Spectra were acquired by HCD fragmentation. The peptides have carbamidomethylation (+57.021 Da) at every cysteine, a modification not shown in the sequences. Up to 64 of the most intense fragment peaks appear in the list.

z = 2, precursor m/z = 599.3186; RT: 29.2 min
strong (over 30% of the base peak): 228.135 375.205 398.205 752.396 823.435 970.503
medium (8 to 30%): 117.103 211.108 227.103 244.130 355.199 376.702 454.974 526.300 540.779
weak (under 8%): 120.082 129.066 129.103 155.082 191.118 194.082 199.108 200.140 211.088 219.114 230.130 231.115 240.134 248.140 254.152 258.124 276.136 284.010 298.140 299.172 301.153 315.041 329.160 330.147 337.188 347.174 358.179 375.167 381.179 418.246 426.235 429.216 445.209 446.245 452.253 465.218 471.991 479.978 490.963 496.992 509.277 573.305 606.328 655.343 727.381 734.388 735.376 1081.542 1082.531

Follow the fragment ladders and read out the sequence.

Given a precursor m/z of 599.3186 and a charge of 2+, the neutral mass equals 1196.623 Da.

The y series goes from the C-terminus, and its starting value is water plus a proton (19.018):
y2 244.130: +225.112 = a gap that fits P + Q (order open)
y3 301.153: +57.023 = G
y4 398.205: +97.052 = P
y5 526.300: +128.095 = K
y6 655.343: +129.043 = E
y7 752.396: +97.053 = P
y8 823.435: +71.039 = A
y9 970.503: +147.068 = F
Whole peptide (MH+) minus the last y ion: 227.13 = a gap that fits A + R, or L/I + N, or Q + V (order open)

b series (read from the N-terminus; start 1.007, a proton):
b2 228.135: +227.128 = a gap that fits A + R, or L/I + N, or Q + V (order open)
b3 375.205: +147.070 = F
b4 446.245: +71.040 = A

These steps get as far as {227.128}FAPEKPG{225.112}, leaving the gaps open.

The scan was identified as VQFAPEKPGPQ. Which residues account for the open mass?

227.128 = VQ (calculated 227.127)
225.112 = PQ (calculated 225.111)
Whole peptide: calculated 1196.619 Da, measured 1196.623.

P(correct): 99%
Matched peaks:
244.130 y2
301.153 y3
398.205 y4
526.300 y5
655.343 y6
752.396 y7
376.702 y7^2
823.435 y8
970.503 y9
228.135 b2
375.205 b3
446.245 b4
129.066 y1-H2O
227.103 y2-NH3
381.179 y4-NH3
509.277 y5-NH3
734.388 y7-H2O
735.376 y7-NH3
1081.542 y10-NH3
540.779 y10-H2O^2
211.108 b2-NH3
358.179 b3-NH3
429.216 b4-NH3
200.140 a2
418.246 a4
155.082 internal PG
191.118 internal FA-CO
219.114 internal FA
248.140 internal QF-CO
276.136 internal QF
298.140 internal APE
337.188 internal PEK-H2O
347.174 internal QFA
355.199 internal PEK
426.235 internal APEK
445.209 internal FAPE
452.253 internal PEKP
606.328 internal PEKPGP
120.082 F immonium